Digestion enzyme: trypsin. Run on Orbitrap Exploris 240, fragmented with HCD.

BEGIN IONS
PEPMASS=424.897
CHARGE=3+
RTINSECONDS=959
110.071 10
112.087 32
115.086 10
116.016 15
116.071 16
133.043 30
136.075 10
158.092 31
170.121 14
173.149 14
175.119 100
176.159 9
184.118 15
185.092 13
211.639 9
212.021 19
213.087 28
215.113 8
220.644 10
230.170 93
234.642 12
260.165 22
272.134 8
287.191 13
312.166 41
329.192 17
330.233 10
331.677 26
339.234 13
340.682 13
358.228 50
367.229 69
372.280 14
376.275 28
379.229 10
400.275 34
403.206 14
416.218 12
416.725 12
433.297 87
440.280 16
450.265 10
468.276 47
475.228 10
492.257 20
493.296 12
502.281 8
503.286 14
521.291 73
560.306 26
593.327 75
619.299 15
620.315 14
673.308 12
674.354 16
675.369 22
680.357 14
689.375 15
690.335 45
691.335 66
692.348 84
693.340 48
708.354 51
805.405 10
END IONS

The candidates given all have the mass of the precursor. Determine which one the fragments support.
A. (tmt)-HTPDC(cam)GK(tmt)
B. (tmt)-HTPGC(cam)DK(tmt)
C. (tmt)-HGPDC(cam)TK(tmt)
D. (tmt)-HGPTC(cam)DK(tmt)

(tmt)-HTPDC(cam)GK(tmt), labeled A. The number of matched b and y ions is 12 for A, 8 for B, 3 for C and 3 for D.

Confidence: 99%
Ion assignments: 110.071 = Imm-H, 133.043 = Imm-C(cam), 184.118 = b1(2+), 230.170 = tag ion, 234.642 = b2(2+), 331.677 = b4-18(2+), 339.234 = a1, 340.682 = b4(2+), 367.229 = b1, 376.275 = y1, 403.206 = y5(2+), 433.297 = y2, 440.280 = a2, 450.265 = b2-18, 468.276 = b2, 593.327 = y3, 680.357 = b4, 708.354 = y4, 805.405 = y5